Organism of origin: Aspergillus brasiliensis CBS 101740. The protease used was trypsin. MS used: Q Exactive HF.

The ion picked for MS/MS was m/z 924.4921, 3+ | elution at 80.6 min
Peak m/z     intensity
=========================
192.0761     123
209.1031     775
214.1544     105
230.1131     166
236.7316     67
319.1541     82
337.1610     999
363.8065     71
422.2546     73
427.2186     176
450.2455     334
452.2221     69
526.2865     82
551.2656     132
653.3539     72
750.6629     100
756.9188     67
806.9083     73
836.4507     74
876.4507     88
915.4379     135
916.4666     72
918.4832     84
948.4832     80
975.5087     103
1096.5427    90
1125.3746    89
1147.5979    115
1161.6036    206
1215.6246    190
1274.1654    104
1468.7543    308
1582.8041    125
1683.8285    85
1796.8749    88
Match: AHQIPITDVLTNPSHLQLLESWMK (probable)
Modifications: none
Elemental formula: C125H199N33O36S
Calculated mass: 2770.4476 Da
Precursor error: +2.5 ppm
Explained intensity: 67%
Bonds covered: 10 of 23
Precursor neutral mass: 2770.454 Da
Order taken from the database: A1-H2, P5-D8, P13-H15, L16-E20, S21-K24
Annotated peaks: b3 (337.1610), b2 (209.1031), b4 (450.2455), y12 (1468.7543), y20²⁺ (1161.6036), internal PITD (427.2186), y4 (551.2656), y13 (1582.8041), y9 (1147.5979), b9 (975.5087), b8 (876.4507), y14 (1683.8285), precursor-H2O³⁺ (918.4832), b3-H2O (319.1541), internal PITDV (526.2865), y16²⁺ (948.4832)